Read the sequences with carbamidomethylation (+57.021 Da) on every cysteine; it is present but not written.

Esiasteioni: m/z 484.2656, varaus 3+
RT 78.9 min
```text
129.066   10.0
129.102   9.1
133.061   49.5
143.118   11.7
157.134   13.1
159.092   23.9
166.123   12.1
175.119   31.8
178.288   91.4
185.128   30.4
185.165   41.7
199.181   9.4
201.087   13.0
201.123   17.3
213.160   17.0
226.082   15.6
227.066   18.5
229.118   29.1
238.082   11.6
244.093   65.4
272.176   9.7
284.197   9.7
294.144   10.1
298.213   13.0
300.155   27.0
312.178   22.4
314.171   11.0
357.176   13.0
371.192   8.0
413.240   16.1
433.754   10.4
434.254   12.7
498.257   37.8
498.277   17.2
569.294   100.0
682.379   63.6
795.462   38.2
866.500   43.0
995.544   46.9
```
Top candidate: DQIVEALLAWHR, almost certain
Molecular formula: C66H103N19O18
Bonds covered: 10 of 11
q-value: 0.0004
Protein match: Uncharacterized protein YcbJ (ycbJ, P0AB04)
Organism: Escherichia coli
Precursor neutral mass: 1449.775 Da
Matched peaks:
```text
129.066   10.0 (n/a)
129.102   9.1 (n/a)
133.061   49.5 (n/a)
143.118   11.7 (n/a)
157.134   13.1 (int. AL-CO)
159.092   23.9 (W immonium)
166.123   12.1 (n/a)
175.119   31.8 (y1)
178.288   91.4 (n/a)
185.128   30.4 (int. AL)
185.165   41.7 (int. IV-CO)
199.181   9.4 (n/a)
201.087   13.0 (int. EA)
201.123   17.3 (int. VE-CO)
213.160   17.0 (int. IV)
226.082   15.6 (b2-H2O)
227.066   18.5 (b2-NH3)
229.118   29.1 (int. VE)
238.082   11.6 (n/a)
244.093   65.4 (b2)
272.176   9.7 (n/a)
284.197   9.7 (n/a)
294.144   10.1 (n/a)
298.213   13.0 (int. ALL)
300.155   27.0 (int. VEA)
312.178   22.4 (y2)
314.171   11.0 (int. EAL)
357.176   13.0 (b3)
371.192   8.0 (n/a)
413.240   16.1 (int. IVEA)
433.754   10.4 (y7++)
434.254   12.7 (n/a)
498.257   37.8 (y3)
498.277   17.2 (y8++)
569.294   100.0 (y4)
682.379   63.6 (y5)
795.462   38.2 (y6)
866.500   43.0 (y7)
995.544   46.9 (y8)
```

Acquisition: The sample was taken from Escherichia coli. Digested with trypsin. The instrument used was Orbitrap Fusion Lumos.